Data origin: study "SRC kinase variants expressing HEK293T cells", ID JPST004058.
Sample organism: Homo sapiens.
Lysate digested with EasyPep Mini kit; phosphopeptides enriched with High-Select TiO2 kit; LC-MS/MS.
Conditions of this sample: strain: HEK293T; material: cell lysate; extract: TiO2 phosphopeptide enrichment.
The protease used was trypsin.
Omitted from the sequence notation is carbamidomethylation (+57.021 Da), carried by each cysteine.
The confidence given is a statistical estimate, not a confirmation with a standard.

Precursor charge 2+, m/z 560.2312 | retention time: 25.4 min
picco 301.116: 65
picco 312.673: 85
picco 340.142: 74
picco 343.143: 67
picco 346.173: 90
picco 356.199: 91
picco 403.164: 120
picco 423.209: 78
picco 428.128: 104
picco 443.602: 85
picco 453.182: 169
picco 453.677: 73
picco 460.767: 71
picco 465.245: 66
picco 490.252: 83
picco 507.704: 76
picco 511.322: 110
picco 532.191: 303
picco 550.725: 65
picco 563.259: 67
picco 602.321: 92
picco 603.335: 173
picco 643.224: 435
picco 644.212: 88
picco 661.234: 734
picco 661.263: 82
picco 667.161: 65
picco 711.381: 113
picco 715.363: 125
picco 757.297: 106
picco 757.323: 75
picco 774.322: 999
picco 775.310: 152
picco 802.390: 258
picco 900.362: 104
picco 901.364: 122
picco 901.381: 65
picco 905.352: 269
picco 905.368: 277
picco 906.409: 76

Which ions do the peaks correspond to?
y3 (532.191); y4 (661.234); y5 (774.322); y6 (905.352); y6^2+ (453.182); y4-18 (643.224); y4-17 (644.212); y5-17 (757.297)

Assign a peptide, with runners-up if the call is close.
DVMLENY[Phospho]R (99%)

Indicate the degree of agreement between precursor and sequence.
We calculate m/z 560.2307, so the error is +1.0 ppm.

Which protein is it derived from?
Zinc finger protein 610 (ZNF610, Q8N9Z0), residues 51 to 58 (not unique: other genes encoding it, 57).

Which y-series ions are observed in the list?
y3, y4, y5 and y6.

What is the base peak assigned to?
That peak, m/z 774.322, is y5: the last 5 residues (LENYR), charge 1+.